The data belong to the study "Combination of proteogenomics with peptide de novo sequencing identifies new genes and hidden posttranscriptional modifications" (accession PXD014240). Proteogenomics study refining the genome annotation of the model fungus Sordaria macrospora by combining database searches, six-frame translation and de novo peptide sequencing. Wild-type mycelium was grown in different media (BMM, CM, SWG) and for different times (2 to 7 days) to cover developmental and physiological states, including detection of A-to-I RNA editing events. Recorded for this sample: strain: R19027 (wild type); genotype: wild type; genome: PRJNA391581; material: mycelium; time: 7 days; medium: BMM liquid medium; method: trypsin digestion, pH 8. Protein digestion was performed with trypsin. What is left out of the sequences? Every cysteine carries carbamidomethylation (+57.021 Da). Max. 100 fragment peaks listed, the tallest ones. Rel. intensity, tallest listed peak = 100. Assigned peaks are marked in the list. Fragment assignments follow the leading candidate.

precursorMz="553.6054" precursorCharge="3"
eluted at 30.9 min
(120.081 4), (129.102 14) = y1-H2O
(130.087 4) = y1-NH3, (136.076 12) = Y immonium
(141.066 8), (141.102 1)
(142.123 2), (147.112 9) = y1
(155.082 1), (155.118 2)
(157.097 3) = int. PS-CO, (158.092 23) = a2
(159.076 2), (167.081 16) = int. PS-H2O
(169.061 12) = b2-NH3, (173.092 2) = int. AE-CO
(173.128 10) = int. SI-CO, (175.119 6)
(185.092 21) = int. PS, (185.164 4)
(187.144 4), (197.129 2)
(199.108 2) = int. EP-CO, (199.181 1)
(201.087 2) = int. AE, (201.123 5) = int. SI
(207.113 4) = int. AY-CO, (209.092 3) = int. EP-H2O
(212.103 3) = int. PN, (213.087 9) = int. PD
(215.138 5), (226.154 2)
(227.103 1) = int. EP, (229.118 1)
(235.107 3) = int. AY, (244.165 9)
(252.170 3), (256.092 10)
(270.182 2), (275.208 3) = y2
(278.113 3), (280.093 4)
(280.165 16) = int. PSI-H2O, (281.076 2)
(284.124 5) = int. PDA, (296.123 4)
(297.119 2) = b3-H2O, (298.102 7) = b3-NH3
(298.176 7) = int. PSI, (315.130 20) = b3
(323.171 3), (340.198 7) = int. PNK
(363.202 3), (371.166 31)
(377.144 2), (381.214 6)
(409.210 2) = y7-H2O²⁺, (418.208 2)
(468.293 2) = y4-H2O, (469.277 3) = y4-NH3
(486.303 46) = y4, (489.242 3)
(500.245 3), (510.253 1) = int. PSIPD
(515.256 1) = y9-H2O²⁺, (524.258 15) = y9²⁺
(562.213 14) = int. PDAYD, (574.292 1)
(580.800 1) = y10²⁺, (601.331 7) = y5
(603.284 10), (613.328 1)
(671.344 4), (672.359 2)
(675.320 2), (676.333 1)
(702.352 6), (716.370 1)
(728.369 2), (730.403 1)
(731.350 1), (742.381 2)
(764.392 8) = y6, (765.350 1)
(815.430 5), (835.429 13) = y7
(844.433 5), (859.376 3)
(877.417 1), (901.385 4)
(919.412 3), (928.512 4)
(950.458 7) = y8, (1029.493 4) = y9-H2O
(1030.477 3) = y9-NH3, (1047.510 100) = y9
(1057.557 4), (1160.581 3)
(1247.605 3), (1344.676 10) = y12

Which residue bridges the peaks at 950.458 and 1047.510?
A residue mass of 97.053, that of proline (P), matches the observed gap of 97.052.

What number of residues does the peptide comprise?
Its length is 15 residues.

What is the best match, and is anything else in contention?
NAEPSIPDAYDPNKK (0.99)
Likely interfering peptide: LTDSGKELLVNAQDR, charge 3, m/z 553.63; its peaks: y1 175.119, b2 215.138, y4 489.242, y5 603.284, y6 702.352, y7 815.430, y9 1057.557